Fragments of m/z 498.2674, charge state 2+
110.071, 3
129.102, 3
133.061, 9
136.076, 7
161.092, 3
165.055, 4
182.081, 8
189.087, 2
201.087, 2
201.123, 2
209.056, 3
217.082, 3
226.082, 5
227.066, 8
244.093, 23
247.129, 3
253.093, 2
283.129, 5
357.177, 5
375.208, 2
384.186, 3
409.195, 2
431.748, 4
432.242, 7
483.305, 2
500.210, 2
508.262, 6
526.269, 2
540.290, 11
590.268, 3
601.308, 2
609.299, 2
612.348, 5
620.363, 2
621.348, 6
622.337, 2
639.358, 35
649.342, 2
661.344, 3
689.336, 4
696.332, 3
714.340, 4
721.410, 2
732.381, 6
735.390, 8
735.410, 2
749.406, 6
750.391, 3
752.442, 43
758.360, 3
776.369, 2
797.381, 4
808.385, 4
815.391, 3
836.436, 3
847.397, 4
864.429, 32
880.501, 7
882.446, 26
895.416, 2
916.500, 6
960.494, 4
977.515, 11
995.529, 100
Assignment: DQIVRHDL - 99%
Mods: none | Theoretical neutral mass: 994.5196 Da | Intensity explained: 67% | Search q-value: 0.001 | Source protein: UDP-glucose:glycoprotein glucosyltransferase 2 (UGGT2, Q9NYU1) | Residues: 1335-1342 | Species: Homo sapiens | Residues the ladder does not order: none
Fragment annotation:
- imm. H, 110.071
- b2-H2O, 226.082
- b2-NH3, 227.066
- b2, 244.093
- y2, 247.129
- internal HD, 253.093
- b3, 357.177
- b6++, 375.208
- y3, 384.186
- internal RHD, 409.195
- y7-H2O++, 431.748
- y7-NH3++, 432.242
- internal VRHD, 508.262
- y4, 540.290
- b5, 612.348
- y5-H2O, 621.348
- y5-NH3, 622.337
- y5, 639.358
- a6, 721.410
- b6-NH3, 732.381
- y6-NH3, 735.410
- b6, 749.406
- y6, 752.442
- a7, 836.436
- b7, 864.429
- y7, 880.501
- prec, 995.529

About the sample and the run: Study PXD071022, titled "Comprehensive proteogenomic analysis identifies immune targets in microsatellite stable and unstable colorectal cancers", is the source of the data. The sample derives from Homo sapiens. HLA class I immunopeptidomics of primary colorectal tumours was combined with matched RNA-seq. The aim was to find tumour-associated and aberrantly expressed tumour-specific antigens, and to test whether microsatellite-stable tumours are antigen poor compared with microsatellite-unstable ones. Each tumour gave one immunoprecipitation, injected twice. Sample details: material: primary tumor tissue (colon); clinical group: colorectal adenocarcinoma; extract: HLA class I peptides (W6/32 immunoprecipitation). These peptides were analyzed without prior protease digestion. The peptides were measured on Orbitrap Ascend.